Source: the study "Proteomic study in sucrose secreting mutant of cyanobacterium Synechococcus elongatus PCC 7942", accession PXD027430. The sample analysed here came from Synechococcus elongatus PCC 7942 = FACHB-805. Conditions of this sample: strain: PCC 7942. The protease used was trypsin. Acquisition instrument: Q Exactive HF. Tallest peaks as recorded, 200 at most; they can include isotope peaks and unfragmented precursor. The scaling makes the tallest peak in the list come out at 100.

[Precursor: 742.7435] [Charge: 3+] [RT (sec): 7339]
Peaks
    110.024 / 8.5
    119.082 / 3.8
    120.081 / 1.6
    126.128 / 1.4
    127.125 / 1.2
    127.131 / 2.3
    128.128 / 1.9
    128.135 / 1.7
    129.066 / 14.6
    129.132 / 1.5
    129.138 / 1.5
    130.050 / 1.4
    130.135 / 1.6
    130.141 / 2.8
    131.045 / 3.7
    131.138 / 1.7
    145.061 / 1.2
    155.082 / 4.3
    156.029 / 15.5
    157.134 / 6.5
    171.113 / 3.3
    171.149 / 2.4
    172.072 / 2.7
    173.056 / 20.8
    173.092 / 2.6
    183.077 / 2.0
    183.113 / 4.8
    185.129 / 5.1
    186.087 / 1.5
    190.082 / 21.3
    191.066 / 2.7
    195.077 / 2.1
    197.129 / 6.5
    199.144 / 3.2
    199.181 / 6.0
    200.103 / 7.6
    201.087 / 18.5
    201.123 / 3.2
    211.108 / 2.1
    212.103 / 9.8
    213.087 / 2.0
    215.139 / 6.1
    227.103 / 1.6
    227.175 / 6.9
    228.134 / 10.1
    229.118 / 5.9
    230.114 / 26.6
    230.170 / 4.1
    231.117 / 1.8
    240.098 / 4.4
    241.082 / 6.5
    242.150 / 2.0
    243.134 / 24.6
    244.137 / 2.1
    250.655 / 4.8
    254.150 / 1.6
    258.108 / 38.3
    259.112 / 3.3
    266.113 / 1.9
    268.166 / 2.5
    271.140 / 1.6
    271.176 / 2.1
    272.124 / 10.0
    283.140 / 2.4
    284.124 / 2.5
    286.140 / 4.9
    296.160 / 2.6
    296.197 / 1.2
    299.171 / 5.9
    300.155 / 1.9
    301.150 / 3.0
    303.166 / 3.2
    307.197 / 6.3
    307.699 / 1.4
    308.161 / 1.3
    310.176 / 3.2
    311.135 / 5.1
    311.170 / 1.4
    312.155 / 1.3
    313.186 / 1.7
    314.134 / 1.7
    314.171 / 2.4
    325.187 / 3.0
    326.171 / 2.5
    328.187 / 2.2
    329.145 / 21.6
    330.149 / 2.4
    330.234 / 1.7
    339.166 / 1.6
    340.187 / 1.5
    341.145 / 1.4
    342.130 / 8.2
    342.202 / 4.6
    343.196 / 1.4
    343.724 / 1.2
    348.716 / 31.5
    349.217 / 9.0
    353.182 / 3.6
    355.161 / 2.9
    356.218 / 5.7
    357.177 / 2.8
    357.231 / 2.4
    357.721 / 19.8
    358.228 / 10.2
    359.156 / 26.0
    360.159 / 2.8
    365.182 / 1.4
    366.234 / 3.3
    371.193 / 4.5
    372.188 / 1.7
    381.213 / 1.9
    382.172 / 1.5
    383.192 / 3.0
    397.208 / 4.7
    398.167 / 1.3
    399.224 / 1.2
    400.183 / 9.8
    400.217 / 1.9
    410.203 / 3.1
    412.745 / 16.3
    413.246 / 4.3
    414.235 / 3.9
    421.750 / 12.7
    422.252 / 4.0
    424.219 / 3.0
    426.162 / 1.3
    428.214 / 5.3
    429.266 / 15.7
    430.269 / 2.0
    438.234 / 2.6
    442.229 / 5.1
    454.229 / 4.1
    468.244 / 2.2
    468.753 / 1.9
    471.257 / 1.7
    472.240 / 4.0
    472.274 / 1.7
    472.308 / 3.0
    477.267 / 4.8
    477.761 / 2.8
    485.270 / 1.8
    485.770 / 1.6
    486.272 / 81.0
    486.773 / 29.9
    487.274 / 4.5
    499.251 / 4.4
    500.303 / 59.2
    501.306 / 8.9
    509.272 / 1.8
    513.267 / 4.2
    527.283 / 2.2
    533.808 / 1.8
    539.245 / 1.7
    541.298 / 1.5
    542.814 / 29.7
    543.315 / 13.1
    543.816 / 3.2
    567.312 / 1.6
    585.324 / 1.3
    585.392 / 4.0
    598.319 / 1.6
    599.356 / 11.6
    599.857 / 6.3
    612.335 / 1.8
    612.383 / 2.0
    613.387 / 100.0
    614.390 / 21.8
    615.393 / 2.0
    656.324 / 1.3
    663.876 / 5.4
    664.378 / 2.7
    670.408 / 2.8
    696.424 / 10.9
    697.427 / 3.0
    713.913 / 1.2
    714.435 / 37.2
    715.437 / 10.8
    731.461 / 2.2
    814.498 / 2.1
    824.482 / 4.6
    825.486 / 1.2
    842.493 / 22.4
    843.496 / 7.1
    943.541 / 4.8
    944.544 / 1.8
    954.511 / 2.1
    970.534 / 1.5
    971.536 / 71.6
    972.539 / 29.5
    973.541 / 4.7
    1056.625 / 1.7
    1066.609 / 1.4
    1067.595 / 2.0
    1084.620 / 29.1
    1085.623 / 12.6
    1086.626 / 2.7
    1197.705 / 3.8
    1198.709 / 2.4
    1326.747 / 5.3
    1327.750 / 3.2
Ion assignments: 190.082 [y2 +NG], 303.166 [y3 +L], 358.228 [b1 +[TMT6plex]-Q], 429.266 [b2 +A], 500.303 [b3 +A], 613.387 [b4 +I], 714.435 [b5 +T], 842.493 [b6 +Q], 971.536 [b7 +E], 1084.620 [b8 +L], 1197.705 [b9 +L], 1326.747 [b10 +E], 172.072 [y2-H2O], 173.056 [y2-NH3], 286.140 [y3-NH3], 357.177 [y4-NH3], 696.424 [b5-H2O], 824.482 [b6-H2O], 954.511 [b7-NH3], 1066.609 [b8-H2O], 1067.595 [b8-NH3], 330.234 [a1], 472.308 [a3], 585.392 [a4], 814.498 [a6], 943.541 [a7], 1056.625 [a8], 200.103 [int. AGA], 228.134 [int. VAG], 240.098 [int. GAE-H2O], 258.108 [int. GAE], 272.124 [int. AEA], 296.160 [int. EAL-H2O], 299.171 [int. ALN], 310.176 [int. EVV-H2O], 314.171 [int. EAL], 325.187 [int. ITQ-H2O], 328.187 [int. EVV], 329.145 [int. AGAE], 341.145 [int. TQE-H2O], 342.202 [int. LEV], 343.196 [int. ITQ], 353.182 [int. QEL-H2O], 356.218 [int. ELL], 359.156 [int. TQE], 371.193 [int. QEL], 399.224 [int. EVVA], 414.235 [int. AITQ], 428.214 [int. EALN], 472.240 [int. ITQE], 230.170 [intact tag], 126.128 [tag reporter], 127.125 [tag reporter], 127.131 [tag reporter], 128.128 [tag reporter], 128.135 [tag reporter], 129.132 [tag reporter], 129.138 [tag reporter], 130.135 [tag reporter], 130.141 [tag reporter], 131.138 [tag reporter], 259.112 [int. GAE+i], 330.149 [int. AGAE+i], 360.159 [int. TQE+i], 430.269 [b2+i], 501.306 [b3+i], 614.390 [b4+i], 615.393 [b4+2i], 697.427 [b5-H2O+i], 715.437 [b5+i], 825.486 [b6-H2O+i], 843.496 [b6+i], 944.544 [a7+i], 972.539 [b7+i], 973.541 [b7+2i], 1085.623 [b8+i], 1086.626 [b8+2i], 1198.709 [b9+i], 1327.750 [b10+i]
Proposed sequence: [TMT6plex]-QAAITQELLEVVAGAEALNG
How sure: 0.99
Formula: C94[13C]4H165N24[15N]O33
Calculated monoisotopic mass: 2225.2106 Da
Error: -0.9 ppm
Share of listed intensity explained: 53%
Bonds covered: 12 of 19
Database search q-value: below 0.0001
Order not shown by the fragments: V11-A17, N19-G20